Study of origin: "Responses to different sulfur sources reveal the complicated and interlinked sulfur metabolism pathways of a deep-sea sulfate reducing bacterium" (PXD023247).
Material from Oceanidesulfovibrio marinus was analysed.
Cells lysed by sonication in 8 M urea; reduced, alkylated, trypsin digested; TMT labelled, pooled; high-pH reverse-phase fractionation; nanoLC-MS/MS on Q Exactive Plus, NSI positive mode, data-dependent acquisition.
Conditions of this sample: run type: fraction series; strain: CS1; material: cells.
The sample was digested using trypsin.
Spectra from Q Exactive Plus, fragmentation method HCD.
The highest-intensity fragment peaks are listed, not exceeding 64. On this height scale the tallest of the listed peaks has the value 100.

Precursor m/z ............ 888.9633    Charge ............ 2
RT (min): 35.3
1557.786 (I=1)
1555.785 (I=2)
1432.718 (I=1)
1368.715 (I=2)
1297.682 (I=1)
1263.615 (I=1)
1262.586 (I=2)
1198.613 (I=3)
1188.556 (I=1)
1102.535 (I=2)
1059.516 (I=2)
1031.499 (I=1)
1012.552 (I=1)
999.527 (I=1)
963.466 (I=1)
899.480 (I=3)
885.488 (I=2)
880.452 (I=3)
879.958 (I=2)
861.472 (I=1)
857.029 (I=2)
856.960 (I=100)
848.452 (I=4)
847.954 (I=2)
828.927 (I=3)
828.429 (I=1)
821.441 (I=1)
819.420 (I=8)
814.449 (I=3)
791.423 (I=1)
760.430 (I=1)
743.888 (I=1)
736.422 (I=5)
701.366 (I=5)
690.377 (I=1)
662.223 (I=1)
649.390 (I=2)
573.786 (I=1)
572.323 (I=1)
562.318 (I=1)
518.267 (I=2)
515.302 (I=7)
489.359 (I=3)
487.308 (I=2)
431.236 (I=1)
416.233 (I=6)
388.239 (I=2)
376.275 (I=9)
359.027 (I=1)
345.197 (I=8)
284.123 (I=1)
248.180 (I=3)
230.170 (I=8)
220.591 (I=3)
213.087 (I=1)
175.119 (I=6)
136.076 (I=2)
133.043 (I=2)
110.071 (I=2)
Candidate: [TMT6plex]-DAVGEIANM[Oxidation]ISGQAR
Certainty: secure
Also possible: none in contention
Mods: a TMT 6/10/11-plex tag on the N-terminus and oxidation on M9; Elemental formula: C70[13C]4H126N21[15N]O26S; Calculated mass: 1775.9039 Da; Error: +4.6 ppm; Explained intensity: 70%; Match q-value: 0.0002; Source protein: Chemotaxis protein CheX (DQK91_15550, A0A6P1ZDF9); Residues: 90-104; Protein's organism: Oceanidesulfovibrio marinus; Residues the ladder does not order: M9-I10, G12-A14
Assignments: y1 = 175.119, cleaved tag = 230.170, b1 = 345.197, a2 = 388.239, b2 = 416.233, y4 = 431.236, a3 = 487.308, b3 = 515.302, y5 = 518.267, b4 = 572.323, b5 = 701.366, b6 = 814.449, y8-CH4SO = 828.429, prec-CH4SO++ = 856.960, prec-H2O++ = 879.958, prec-NH3++ = 880.452, b7 = 885.488, y9 = 963.466, b8 = 999.527, y10-CH4SO = 1012.552, y10-NH3 = 1059.516, y11-NH3 = 1188.556, y12-CH4SO = 1198.613, y13-CH4SO = 1297.682, y14-CH4SO = 1368.715, y14 = 1432.718